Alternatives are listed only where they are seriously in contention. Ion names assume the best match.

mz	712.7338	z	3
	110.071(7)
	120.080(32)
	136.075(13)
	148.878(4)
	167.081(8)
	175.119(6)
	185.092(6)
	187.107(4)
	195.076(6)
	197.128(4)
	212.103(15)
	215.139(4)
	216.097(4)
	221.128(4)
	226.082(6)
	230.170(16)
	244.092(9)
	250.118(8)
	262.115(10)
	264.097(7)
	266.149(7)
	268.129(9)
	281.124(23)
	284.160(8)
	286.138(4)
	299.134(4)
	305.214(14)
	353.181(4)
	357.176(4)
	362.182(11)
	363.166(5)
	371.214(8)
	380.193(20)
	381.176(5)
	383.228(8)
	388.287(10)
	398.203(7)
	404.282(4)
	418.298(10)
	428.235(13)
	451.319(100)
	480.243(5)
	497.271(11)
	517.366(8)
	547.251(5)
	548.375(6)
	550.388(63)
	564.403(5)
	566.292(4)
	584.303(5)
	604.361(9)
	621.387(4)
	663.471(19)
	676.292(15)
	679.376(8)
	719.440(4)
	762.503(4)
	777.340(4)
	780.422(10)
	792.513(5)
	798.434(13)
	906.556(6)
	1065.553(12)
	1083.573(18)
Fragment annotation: 451.319 -> y1; 550.388 -> y2; 663.471 -> y3; 792.513 -> y4; 906.556 -> y5; 212.103 -> b2; 299.134 -> b3; 398.203 -> b4; 497.271 -> b5; 584.303 -> b6; 798.434 -> b8; 1083.573 -> b11; 195.076 -> b2-NH3; 281.124 -> b3-H2O; 380.193 -> b4-H2O; 381.176 -> b4-NH3; 480.243 -> b5-NH3; 566.292 -> b6-H2O; 679.376 -> b7-H2O; 780.422 -> b8-H2O; 1065.553 -> b11-H2O; 167.081 -> PS-H2O internal; 185.092 -> PS internal; 187.107 -> SV internal; 197.128 -> LT-H2O internal; 215.139 -> LT internal; 216.097 -> NE-CO internal; 226.082 -> NE-H2O internal; 244.092 -> NE internal; 266.149 -> PSV-H2O internal; 268.129 -> TPS-H2O internal; 284.160 -> PSV internal; 286.138 -> TPS internal; 357.176 -> NEL internal; 363.166 -> TFN internal; 383.228 -> PSVV internal; 547.251 -> PSTFN internal; 676.292 -> PSTFNE internal; 120.080 -> imm(F); 305.214 -> tag ion
First choice: NPSVVSLTPSTFNELVK(+304.21) (near certain, 99%)
Mods: a TMTpro tag on K17
Elemental formula: C90[13C]7H159N21[15N]2O30
Calculated monoisotopic mass: 2135.1799 Da
Precursor error: -0.1 ppm
Backbone bonds with an ion: 12 of 16
Protein match: DnaJ homolog subfamily C member 10 (Dnajc10, Q9DC23)
Species: Mus musculus
Neutral mass: 2135.180 Da
Order not fixed by the main ion series: N1-P2, L7-T8, P9-T11

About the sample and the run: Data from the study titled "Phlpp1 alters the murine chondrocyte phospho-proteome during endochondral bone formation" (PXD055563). The sample under study is from Mus musculus. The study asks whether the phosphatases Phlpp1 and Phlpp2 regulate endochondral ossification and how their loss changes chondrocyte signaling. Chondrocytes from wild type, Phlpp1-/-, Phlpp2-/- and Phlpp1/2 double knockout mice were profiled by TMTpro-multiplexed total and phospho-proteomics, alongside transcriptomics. Sample details: material: chondrocytes; extract: total protein (unenriched); fraction: 04. The proteins were cleaved with trypsin. Data were collected on Orbitrap Fusion Lumos.